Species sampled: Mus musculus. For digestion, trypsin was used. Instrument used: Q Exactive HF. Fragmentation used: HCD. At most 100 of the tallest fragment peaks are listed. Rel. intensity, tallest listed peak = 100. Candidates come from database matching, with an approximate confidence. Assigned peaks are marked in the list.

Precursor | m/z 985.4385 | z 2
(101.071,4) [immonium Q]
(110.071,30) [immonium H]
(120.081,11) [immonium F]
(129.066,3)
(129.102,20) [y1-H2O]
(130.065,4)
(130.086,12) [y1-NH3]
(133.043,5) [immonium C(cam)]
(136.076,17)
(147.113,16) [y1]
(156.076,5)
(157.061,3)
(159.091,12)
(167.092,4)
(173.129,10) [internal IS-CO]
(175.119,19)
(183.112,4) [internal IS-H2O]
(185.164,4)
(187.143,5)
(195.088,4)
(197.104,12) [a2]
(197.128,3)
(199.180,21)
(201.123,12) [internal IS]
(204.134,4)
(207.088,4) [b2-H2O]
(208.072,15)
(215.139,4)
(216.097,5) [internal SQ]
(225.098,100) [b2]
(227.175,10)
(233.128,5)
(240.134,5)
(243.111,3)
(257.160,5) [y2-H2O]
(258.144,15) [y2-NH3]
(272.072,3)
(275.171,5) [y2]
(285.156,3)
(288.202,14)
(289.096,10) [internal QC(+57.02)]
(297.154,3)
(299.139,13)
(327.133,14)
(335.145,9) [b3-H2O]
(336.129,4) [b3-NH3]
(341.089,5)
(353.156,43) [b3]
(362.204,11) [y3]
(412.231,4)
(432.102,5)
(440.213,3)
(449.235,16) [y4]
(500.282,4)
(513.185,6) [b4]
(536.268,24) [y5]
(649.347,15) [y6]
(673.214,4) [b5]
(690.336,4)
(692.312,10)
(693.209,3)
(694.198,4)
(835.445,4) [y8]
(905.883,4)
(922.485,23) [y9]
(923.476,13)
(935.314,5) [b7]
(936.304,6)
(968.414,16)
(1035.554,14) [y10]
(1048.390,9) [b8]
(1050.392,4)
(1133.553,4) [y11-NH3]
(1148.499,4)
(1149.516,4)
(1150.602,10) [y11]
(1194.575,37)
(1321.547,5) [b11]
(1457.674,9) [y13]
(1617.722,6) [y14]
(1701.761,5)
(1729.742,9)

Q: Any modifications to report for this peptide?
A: Yep: carbamidomethylation on C4 and carbamidomethylation on C5.

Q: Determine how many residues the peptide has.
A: The peptide has 17 residues.

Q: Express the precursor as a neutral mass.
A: 1968.862 Da = 2 × (m/z − 1.00728).

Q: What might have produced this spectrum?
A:
1. SHQC(+57.02)C(+57.02)FDISSVLSSSQK: almost certain

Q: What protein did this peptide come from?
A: NACHT, LRR and PYD domains-containing protein 3 (Nlrp3, Q8R4B8), residues 780 to 796.